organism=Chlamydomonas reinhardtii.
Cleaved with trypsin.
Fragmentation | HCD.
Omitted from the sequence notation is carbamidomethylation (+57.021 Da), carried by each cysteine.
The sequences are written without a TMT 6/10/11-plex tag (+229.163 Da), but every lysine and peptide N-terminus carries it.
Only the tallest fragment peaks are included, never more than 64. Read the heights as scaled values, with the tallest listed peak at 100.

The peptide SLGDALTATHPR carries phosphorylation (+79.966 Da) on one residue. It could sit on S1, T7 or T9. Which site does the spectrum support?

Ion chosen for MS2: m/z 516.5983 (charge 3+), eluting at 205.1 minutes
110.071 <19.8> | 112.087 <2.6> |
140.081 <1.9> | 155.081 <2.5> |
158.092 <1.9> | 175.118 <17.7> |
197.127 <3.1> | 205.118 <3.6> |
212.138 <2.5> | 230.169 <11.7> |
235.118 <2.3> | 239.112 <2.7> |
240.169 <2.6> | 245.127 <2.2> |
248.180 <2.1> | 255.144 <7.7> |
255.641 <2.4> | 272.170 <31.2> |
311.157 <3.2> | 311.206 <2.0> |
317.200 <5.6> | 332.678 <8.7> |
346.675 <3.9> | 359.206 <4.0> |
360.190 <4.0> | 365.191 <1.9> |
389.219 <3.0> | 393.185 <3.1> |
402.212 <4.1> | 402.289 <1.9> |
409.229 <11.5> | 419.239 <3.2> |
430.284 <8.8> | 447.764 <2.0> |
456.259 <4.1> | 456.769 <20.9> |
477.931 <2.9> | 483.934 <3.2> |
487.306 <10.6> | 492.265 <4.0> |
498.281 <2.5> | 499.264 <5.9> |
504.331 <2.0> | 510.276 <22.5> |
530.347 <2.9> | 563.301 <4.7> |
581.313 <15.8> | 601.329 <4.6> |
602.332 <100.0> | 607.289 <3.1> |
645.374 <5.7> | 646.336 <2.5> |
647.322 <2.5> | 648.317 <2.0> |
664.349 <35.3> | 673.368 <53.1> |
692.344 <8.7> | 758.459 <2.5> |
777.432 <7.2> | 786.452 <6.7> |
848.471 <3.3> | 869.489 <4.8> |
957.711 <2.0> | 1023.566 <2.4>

Putting the modification on T7 matches y4++ at 255.641, y4 at 510.276 and y5 at 581.313; putting it on T9 does not. With the modification on T7 there is a fit to b3 at 487.306, b4 at 602.332 and b5 at 673.368; with it on S1 there is not. Modified at T7: SLGDALT[Phospho]ATHPR.

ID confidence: 99%
Explained peaks: {"175.118": "y1", "272.170": "y2", "409.229": "y3", "205.118": "y3++", "510.276": "y4", "255.641": "y4++", "581.313": "y5", "317.200": "b1", "430.284": "b2", "487.306": "b3", "602.332": "b4", "673.368": "b5", "786.452": "b6", "158.092": "y1-NH3", "255.144": "y2-NH3", "492.265": "y4-H2O", "563.301": "y5-H2O", "664.349": "y6-H3PO4", "332.678": "y6-H3PO4++", "777.432": "y7-H3PO4", "389.219": "y7-H3PO4++", "848.471": "y8-H3PO4", "607.289": "y11-H2O++", "869.489": "b7-H3PO4", "402.289": "a2", "645.374": "a5", "758.459": "a6", "483.934": "precursor-H3PO4+++", "235.118": "internal HP", "239.112": "internal TH", "110.071": "immonium H", "112.087": "immonium R-NH3", "230.169": "whole tag"}